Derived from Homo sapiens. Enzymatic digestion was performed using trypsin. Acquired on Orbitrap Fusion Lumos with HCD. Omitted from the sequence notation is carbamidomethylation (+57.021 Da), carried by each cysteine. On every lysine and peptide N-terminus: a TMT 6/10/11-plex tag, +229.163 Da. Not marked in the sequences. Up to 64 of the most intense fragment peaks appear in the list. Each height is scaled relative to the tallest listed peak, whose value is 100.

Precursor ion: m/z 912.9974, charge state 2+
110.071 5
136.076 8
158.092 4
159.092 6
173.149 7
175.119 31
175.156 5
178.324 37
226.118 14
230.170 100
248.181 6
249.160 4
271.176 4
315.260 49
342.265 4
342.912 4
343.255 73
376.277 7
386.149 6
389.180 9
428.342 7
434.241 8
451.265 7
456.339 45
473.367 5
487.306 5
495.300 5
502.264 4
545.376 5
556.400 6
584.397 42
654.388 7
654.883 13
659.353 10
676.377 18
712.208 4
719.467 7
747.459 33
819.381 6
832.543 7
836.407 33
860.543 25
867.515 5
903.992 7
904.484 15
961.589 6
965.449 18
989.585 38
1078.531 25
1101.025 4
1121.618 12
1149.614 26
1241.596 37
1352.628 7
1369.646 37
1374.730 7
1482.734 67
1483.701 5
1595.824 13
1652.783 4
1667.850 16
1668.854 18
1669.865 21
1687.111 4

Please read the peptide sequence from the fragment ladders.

The precursor is at m/z 912.9974, its charge is 2+, and its neutral mass is 1823.980 Da.

The y series is read from the C-terminus and starts from water plus a proton (19.018):
y1 175.119: +156.101 = R
y3 451.265: +276.146 = a gap that could be L/I + Y
y5 676.377: +225.112 = a gap that could be P + Q
y6 836.407: +160.030 = C(+57.02)
y7 965.449: +129.042 = E
y8 1078.531: +113.082 = L/I
y9 1241.596: +163.065 = Y
y10 1369.646: +128.050 = Q
y11 1482.734: +113.088 = L/I
Gap between the last y ion and the whole peptide (MH+): 342.25 = L/I with the terminal +229.16

The b ladder begins at 1.007 (a proton) and is read from the N-terminus:
b1 343.255: +342.248 = L/I with the terminal +229.16
b2 456.339: +113.084 = L/I
b3 584.397: +128.058 = Q
b4 747.459: +163.062 = Y
b5 860.543: +113.084 = L/I
b6 989.585: +129.042 = E
b7 1149.614: +160.029 = C(+57.02)
b9 1374.730: +225.116 = a gap that could be P + Q
Interval from the last b ion to the full peptide (MH+ less H2O): 432.25 = an unresolved gap

Putting the steps together: LLQYLEC(225.116 Da)(276.146 Da)R. This is not a full sequence. Any L could be I.

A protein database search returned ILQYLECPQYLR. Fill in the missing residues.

PQ accounts for the 225.116 gap (calc. 225.111).
YL accounts for the 276.146 gap (calc. 276.147).
Calculated mass 1823.981 Da; observed 1823.980 Da.

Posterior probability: 99%
Labelled peaks: immonium Y 136.076, y1-NH3 158.092, y1 175.119, int PQ 226.118, cleaved tag 230.170, y2-NH3 271.176, a1 315.260, b1 343.255, int CPQ 386.149, int PQY 389.180, a2 428.342, y3-NH3 434.241, y3 451.265, b2 456.339, int PQYL 502.264, a3 556.400, b3 584.397, y5-NH3 659.353, y5 676.377, a4 719.467, b4 747.459, y6-NH3 819.381, a5 832.543, y6 836.407, b5 860.543, p-H2O++ 903.992, p-NH3++ 904.484, a6 961.589, y7 965.449, b6 989.585, y8 1078.531, a7 1121.618, b7 1149.614, y9 1241.596, y10-NH3 1352.628, y10 1369.646, b9 1374.730, y11 1482.734